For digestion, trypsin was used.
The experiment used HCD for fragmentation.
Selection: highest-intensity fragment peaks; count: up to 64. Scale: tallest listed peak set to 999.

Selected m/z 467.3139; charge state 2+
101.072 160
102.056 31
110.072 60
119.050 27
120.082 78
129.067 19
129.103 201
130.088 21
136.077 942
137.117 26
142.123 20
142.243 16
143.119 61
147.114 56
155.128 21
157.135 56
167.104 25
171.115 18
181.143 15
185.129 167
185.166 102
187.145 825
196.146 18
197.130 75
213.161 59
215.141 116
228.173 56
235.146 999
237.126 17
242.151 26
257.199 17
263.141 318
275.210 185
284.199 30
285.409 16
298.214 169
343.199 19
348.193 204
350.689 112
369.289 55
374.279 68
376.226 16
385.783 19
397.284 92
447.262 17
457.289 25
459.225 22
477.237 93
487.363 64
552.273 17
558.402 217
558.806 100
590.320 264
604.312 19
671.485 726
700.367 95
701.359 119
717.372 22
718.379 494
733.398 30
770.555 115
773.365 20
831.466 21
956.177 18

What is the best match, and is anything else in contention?
YVLALVKK, 0.99

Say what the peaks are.
- 147.114: y1
- 275.210: y2
- 374.279: y3
- 487.363: y4
- 558.402: y5
- 671.485: y6
- 770.555: y7
- 385.783: y7²⁺
- 263.141: b2
- 376.226: b3
- 447.262: b4
- 129.103: y1-H2O
- 130.088: y1-NH3
- 257.199: y2-H2O
- 235.146: a2
- 157.135: internal LA-CO
- 185.129: internal LA
- 185.166: internal VL-CO
- 213.161: internal VL
- 228.173: internal VK
- 284.199: internal VLA
- 298.214: internal LAL
- 397.284: internal VLAL
- 136.077: imm. Y

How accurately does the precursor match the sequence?
Calculated m/z: 467.3102; error: +7.9 ppm.

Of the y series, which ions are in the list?
y1, y2, y3, y4, y5, y6 and y7.

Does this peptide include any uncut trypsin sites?
Yes, 1: after K7.

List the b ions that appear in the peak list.
b2, b3 and b4.